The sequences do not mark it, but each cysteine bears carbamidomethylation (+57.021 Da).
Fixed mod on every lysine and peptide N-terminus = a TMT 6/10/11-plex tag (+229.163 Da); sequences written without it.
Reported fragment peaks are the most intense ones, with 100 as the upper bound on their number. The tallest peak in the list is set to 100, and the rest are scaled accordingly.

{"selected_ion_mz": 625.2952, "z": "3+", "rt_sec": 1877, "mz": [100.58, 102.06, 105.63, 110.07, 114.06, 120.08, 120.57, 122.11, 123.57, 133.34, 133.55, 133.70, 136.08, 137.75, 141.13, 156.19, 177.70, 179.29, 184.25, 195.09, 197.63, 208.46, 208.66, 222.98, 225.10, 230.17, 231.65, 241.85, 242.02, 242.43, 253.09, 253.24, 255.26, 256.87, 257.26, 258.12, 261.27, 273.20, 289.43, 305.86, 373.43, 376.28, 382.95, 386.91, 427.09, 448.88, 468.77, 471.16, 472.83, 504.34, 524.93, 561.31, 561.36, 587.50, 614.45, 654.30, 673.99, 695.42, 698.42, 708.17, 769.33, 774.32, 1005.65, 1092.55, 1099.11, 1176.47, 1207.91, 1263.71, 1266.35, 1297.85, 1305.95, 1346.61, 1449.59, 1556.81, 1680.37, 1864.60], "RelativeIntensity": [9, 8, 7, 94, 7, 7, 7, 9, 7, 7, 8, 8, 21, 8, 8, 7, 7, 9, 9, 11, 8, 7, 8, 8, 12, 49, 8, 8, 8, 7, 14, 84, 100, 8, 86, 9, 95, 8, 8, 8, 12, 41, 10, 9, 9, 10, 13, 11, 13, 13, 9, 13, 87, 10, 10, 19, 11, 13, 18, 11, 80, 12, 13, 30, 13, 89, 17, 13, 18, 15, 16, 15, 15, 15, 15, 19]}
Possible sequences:
#1 GHDDDYEDHGQK	0.99
Modifications: only the fixed ones | Formula: C73[13C]8H118N20[15N]2O29 | Error: -0.3 ppm | Bond coverage: 6 of 11 | Precursor neutral mass: 1872.864 Da | Residues whose order the peaks leave open: G1-D4, Y6-D8
Annotation: 110.07 is Imm-H; 1176.47 is b8; 561.36 is y3; 769.33 is b5; 230.17 is tag ion; 376.28 is y1; 136.08 is Imm-Y; 654.30 is b4; 698.42 is y4; 504.34 is y2; 102.06 is Imm-E

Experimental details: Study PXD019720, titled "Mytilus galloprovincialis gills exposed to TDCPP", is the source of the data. Origin (species): Mytilus galloprovincialis. enzyme=trypsin. The spectra were recorded on LTQ Orbitrap Elite.